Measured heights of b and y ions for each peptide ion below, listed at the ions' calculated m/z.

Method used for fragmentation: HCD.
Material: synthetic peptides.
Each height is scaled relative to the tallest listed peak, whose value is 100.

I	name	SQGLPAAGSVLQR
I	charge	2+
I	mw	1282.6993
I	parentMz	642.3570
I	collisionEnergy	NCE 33
mz  height  label
175.119  3.0  y1
216.098  32.0  b2
273.119  75.0  b3
303.178  1.0  y2
386.203  7.0  b4
416.262  2.0  y3
449.759  16.0  y9++
602.362  2.0  y5
659.383  9.0  y6
730.421  9.0  y7
801.458  6.0  y8
898.510  100.0  y9
1011.595  1.0  y10
1068.616  9.0  y11

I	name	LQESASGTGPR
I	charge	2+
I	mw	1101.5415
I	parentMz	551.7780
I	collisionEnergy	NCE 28
mz  height  label
242.150  58.0  b2
272.172  2.0  y2
329.193  6.0  y3
371.193  14.0  b3
430.241  3.0  y4
458.225  3.0  b4
487.262  11.0  y5
495.236  12.0  y10++
529.262  2.0  b5
574.294  21.0  y6
645.331  13.0  y7
732.363  33.0  y8
861.406  100.0  y9
989.465  2.0  y10

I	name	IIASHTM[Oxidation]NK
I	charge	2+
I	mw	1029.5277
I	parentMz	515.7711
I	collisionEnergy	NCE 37
mz  height  label
147.113  44.6  y1
227.175  62.0  b2
261.156  19.6  y2
298.213  6.5  b3
323.652  30.4  y5++
367.169  25.0  y6++
402.687  26.1  y7++
408.191  30.4  y3
459.229  23.9  y8++
509.239  51.1  y4
646.298  26.1  y5
733.330  34.8  y6
804.367  100.0  y7
917.451  12.0  y8

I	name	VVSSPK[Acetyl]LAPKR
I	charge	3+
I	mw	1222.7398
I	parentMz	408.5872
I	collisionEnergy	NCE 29
mz  height  label
175.119  8.0  y1
199.144  9.0  b2
377.750  4.0  y6++
400.267  9.0  y3
426.277  100.0  y7++
469.793  10.0  y8++
471.304  15.0  y4
513.309  7.0  y9++
562.843  3.0  y10++
584.388  22.0  y5
754.493  8.0  y6
851.546  16.0  y7

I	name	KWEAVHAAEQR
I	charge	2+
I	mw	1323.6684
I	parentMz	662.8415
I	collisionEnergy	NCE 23
mz  height  label
175.119  12.5  y1
303.178  62.5  y2
315.182  12.5  b2
574.294  25.0  y5
598.794  100.0  y10++
614.330  37.5  b5
711.353  50.0  y6
810.422  12.5  y7
881.459  12.5  y8
1010.501  37.5  y9
1022.505  25.0  b9
1196.581  12.5  y10

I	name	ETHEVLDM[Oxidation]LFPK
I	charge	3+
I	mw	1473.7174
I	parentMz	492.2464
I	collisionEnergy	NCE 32
mz  height  label
147.113  17.0  y1
244.166  100.0  y2
326.180  3.0  y5++
368.156  11.0  b3
383.694  3.0  y6++
391.234  36.0  y3
412.693  2.0  b7++
440.236  1.0  y7++
486.211  2.0  b8++
497.199  33.0  b4
504.318  21.0  y4
596.267  34.0  b5
651.353  12.0  y5
673.345  2.0  y11++
709.352  6.0  b6
766.380  22.0  y6
824.378  13.0  b7
879.464  2.0  y7
971.414  8.0  b8
1084.498  2.0  b9

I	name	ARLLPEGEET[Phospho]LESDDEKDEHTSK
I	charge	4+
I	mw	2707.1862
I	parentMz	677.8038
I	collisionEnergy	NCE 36
mz  height  label
147.113  15.0  y1
228.146  9.0  b2
234.145  20.0  y2
276.187  9.0  b5++
282.143  4.0  y7+++
335.193  18.0  y3
341.230  17.0  b3
369.219  6.0  b7++
433.740  4.0  b8++
454.314  100.0  b4
472.251  9.0  y4
487.233  5.0  y8++
544.746  8.0  y9++
601.294  13.0  y5
645.776  24.0  y11++
680.409  35.0  b6
710.297  25.0  y12++
716.321  20.0  y6
737.430  32.0  b7
766.839  8.0  y13++
844.416  11.0  y7
866.473  40.0  b8
973.458  8.0  y8
995.516  6.0  b9
1088.485  5.0  y9
1203.512  5.0  y10
1290.544  13.0  y11
1419.587  6.0  y12

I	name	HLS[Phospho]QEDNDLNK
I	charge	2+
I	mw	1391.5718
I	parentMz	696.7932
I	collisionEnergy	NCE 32
mz  height  label
147.113  35.0  y1
251.150  100.0  b2
261.156  46.0  y2
302.158  7.0  y5++
374.240  27.0  y3
489.267  8.0  y4
510.177  9.0  b8++
603.310  15.0  y5
718.337  9.0  y6
790.277  10.0  b6
847.379  17.0  y7
975.438  9.0  y8
1019.347  44.0  b8
1132.431  13.0  b9
1142.436  10.0  y9
1246.474  8.0  b10

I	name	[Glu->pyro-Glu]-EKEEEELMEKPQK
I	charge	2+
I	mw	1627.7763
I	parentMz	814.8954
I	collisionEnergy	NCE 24
mz  height  label
147.113  15.0  y1
240.134  21.0  b2
369.177  16.0  b3
372.224  100.0  y3
498.219  25.0  b4
500.319  58.0  y4
627.262  23.0  b5
629.362  28.0  y5
695.332  25.0  y11++
741.843  9.0  b12++
756.305  20.0  b6
760.402  77.0  y6
869.389  34.0  b7
873.486  46.0  y7
1000.429  19.0  b8
1002.529  40.0  y8
1129.472  41.0  b9
1131.571  21.0  y9
1257.567  55.0  b10
1482.678  8.0  b12

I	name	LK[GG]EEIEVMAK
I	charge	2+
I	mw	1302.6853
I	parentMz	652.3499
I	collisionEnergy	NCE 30
mz  height  label
147.113  15.0  y1
218.150  20.0  y2
349.190  23.0  y3
356.229  16.0  b2
448.259  12.0  y4
485.272  11.0  b3
577.301  12.0  y5
595.808  49.0  y9++
614.314  5.0  b4
690.385  13.0  y6
727.398  5.0  b5
819.428  24.0  y7
856.441  11.0  b6
948.471  100.0  y8
955.509  11.0  b7
1086.550  6.0  b8
1157.587  3.0  b9
1190.609  6.0  y9

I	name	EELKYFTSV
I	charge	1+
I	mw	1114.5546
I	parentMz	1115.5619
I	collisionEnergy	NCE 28
mz  height  label
259.092  47.0  b2
306.166  7.0  y3
372.177  33.0  b3
500.271  33.0  b4
663.335  100.0  b5
744.393  40.0  y6
810.403  71.0  b6
857.477  18.0  y7
911.451  38.0  b7
998.483  22.0  b8

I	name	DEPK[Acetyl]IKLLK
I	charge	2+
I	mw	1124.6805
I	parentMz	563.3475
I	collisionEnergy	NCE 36
mz  height  label
147.113  26.0  y1
245.077  16.0  b2
260.197  16.0  y2
373.281  8.0  y3
392.786  3.0  y6++
441.313  100.0  y7++
501.376  10.0  y4
512.235  4.0  b4
614.460  14.0  y5
625.319  2.0  b5
784.565  10.0  y6
866.498  5.0  b7
881.618  37.0  y7
979.582  1.0  b8